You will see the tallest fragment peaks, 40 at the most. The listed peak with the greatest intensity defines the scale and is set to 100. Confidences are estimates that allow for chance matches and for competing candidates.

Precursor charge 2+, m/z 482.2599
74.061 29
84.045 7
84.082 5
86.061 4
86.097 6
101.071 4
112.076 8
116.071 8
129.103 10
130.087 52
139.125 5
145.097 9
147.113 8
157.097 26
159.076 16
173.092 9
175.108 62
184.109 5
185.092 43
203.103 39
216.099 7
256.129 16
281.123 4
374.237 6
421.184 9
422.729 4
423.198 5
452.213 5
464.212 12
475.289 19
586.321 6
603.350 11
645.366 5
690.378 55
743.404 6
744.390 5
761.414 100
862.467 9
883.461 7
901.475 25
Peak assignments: {"a1": 74.06, "immonium Q-NH3": 84.05, "immonium K-NH3": 84.08, "immonium L/I": 86.10, "immonium Q": 101.07, "y1-H2O": 129.10, "y1-NH3": 130.09, "internal TA-CO": 145.10, "y1": 147.11, "internal AS": 159.08, "internal TA": 173.09, "a2": 175.11, "b2-H2O": 185.09, "b2": 203.10, "internal SQ": 216.10, "b3-H2O": 256.13, "y3": 374.24, "y8-H2O 2+": 422.73, "y4": 475.29, "y5-NH3": 586.32, "y5": 603.35, "y6": 690.38, "y7-H2O": 743.40, "y7-NH3": 744.39, "y7": 761.41, "y8": 862.47}
Sequence: TTASQTNIK
Reliability: firm, 99%
Other possibilities: nothing close
Modified residues: none
Elemental formula: C39H70N12O16
Theoretical neutral mass: 962.5033 Da
Error: +2.0 ppm
Intensity explained: 81%
Protein: U3 small nucleolar RNA-associated protein NOL7 (NOL7, Q9UMY1)
Organism: Homo sapiens
Observed mass: 962.505 Da

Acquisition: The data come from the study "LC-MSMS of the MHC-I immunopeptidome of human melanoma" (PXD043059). The sample was obtained from Homo sapiens. Sample details: extract: MHC class I immunoprecipitated peptides. Which protease was used? None; the peptides were measured undigested. Note that the instrument was orbitrap.